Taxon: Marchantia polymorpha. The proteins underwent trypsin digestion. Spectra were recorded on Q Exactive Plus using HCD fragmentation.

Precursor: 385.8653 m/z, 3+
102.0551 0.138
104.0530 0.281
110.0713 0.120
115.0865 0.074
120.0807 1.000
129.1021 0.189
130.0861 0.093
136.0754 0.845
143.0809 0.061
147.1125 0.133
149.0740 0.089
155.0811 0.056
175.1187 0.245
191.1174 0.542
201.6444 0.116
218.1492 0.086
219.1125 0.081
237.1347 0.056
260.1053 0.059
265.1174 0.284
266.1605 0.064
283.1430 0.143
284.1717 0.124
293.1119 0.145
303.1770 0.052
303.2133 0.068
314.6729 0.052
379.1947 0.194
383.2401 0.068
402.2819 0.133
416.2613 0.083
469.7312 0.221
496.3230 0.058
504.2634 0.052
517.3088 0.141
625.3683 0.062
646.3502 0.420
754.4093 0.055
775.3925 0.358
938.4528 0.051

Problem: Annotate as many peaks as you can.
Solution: [(147.1125, "y1 +K"), (284.1717, "y2 +H"), (383.2401, "y3 +V"), (496.3230, "y4 +L"), (625.3683, "y5 +E"), (754.4093, "y6 +E"), (260.1053, "b2 +MQ"), (129.1021, "y1-H2O"), (130.0861, "y1-NH3"), (266.1605, "y2-H2O"), (504.2634, "y9-NH3(2+)"), (102.0551, "E immonium"), (104.0530, "M immonium"), (110.0713, "H immonium")]

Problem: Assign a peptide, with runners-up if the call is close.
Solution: MQAAEELVHK
Certainty: very strong, 99%

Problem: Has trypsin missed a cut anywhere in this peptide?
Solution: It has none.

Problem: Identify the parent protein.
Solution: Uncharacterized protein (AXG93_903s1110, A0A176VZB9), residues 778 to 787.

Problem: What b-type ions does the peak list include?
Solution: b2.

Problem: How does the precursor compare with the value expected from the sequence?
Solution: Theoretical m/z 385.8657; mass error -1.1 ppm.